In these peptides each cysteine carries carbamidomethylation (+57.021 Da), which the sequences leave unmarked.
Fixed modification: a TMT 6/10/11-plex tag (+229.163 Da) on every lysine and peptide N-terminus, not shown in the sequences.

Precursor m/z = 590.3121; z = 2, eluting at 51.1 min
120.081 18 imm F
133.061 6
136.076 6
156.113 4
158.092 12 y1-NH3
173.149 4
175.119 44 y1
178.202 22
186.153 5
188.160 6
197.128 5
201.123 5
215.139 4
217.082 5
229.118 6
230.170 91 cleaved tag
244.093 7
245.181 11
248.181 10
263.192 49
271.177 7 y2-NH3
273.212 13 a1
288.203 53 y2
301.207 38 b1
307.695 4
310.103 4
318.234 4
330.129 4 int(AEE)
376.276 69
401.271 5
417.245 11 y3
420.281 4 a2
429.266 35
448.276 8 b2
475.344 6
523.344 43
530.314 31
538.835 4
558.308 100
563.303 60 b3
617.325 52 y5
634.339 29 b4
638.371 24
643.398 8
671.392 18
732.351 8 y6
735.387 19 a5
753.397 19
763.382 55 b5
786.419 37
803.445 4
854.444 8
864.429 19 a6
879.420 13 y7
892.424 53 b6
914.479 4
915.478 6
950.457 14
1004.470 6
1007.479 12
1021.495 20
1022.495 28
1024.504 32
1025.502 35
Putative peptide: AFDAEELR, 99%
Mods: only the fixed ones | Mass error: -3.2 ppm | Share of listed intensity explained: 45% | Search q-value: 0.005 | Residues the ladder does not order: none

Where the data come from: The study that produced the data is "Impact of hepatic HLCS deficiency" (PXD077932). In terms of species, the sample is from Mus musculus. Recorded for this sample: run type: fraction series; material: liver; genotype: Hlcs floxed; time: 24 h fasted; tmt mix: eGFP-injected control and iCre-injected Hlcs liver knockout; fraction: 24. Digestion of the proteins employed trypsin. Run on Orbitrap Fusion Lumos, fragmented with HCD.